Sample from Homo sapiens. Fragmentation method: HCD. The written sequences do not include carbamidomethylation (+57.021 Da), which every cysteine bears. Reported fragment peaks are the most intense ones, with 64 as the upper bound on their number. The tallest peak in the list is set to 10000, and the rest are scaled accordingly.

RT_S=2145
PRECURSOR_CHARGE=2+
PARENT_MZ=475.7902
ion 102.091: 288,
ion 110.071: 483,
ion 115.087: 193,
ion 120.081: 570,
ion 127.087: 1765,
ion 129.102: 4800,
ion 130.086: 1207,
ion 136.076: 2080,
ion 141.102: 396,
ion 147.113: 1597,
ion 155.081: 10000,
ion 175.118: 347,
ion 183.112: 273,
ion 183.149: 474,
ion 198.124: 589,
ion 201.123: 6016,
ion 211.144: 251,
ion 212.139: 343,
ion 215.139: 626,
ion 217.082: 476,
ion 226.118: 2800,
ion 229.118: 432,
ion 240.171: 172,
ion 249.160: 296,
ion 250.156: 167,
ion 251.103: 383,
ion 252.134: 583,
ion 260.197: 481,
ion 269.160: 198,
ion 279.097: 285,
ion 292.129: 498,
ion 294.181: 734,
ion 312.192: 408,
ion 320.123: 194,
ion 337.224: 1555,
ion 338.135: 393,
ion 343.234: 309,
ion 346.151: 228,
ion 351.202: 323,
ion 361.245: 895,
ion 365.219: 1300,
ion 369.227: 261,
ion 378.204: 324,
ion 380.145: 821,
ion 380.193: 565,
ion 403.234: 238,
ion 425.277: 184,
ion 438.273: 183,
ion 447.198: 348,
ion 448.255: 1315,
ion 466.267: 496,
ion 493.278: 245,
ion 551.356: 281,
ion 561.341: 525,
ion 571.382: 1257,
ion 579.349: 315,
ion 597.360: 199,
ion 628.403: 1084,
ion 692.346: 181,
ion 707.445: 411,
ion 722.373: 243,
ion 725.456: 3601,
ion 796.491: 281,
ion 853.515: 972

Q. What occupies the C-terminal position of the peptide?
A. Lysine (K).

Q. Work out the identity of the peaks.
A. 147.113 is y1 +K; 260.197 is y2 +L; 361.245 is y3 +T; 571.382 is y5 +PL; 628.403 is y6 +G; 725.456 is y7 +P; 796.491 is y8 +A; 853.515 is y9 +G; 155.081 is b2 +PG; 226.118 is b3 +A; 380.193 is b5 +PG; 129.102 is y1-H2O; 130.086 is y1-NH3; 343.234 is y3-H2O; 707.445 is y7-H2O; 127.087 is a2; 198.124 is a3; 183.149 is int. PL-CO; 211.144 is int. PL; 215.139 is int. LT; 252.134 is int. PGP; 294.181 is int. PLT-H2O; 312.192 is int. PLT; 365.219 is int. PGPL; 425.277 is int. PLTL; 466.267 is int. PGPLT; 579.349 is int. PGPLTL

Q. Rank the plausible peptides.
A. PGAPGPLTLK
Probability: 0.99

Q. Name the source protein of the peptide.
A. Zyxin (ZYX, Q15942), residues 345 to 354.

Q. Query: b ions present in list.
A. b2, b3 and b5.